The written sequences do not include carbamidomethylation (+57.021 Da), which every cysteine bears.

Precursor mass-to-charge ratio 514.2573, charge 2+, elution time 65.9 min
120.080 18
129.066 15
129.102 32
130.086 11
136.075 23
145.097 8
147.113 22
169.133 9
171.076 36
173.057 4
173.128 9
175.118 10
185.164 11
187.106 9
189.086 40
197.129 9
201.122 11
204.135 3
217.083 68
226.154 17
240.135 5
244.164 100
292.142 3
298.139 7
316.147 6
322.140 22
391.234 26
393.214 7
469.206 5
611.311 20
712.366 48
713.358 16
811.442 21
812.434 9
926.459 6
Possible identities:
  TDVTGYFPK [0.99]
Formula: C48H70N10O15
Calculated monoisotopic mass: 1026.5022 Da
Error: -2.1 ppm
Source protein: Lysosomal alpha-glucosidase (Gaa, Q6P7A9)
Precursor neutral mass: 1026.500 Da
Peaks accounted for: 147.113 [y1 +K] | 244.164 [y2 +P] | 391.234 [y3 +F] | 611.311 [y5 +GY] | 712.366 [y6 +T] | 811.442 [y7 +V] | 926.459 [y8 +D] | 217.083 [b2 +TD] | 316.147 [b3 +V] | 129.102 [y1-H2O] | 130.086 [y1-NH3] | 226.154 [y2-H2O] | 298.139 [b3-H2O] | 189.086 [a2] | 173.128 [int VT-CO] | 201.122 [int VT] | 322.140 [int TGY] | 469.206 [int TGYF] | 120.080 [Imm-F] | 136.075 [Imm-Y]

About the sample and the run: Material from Rattus norvegicus was analysed. The digest was prepared with trypsin. The experiment used Q Exactive as its mass spectrometer.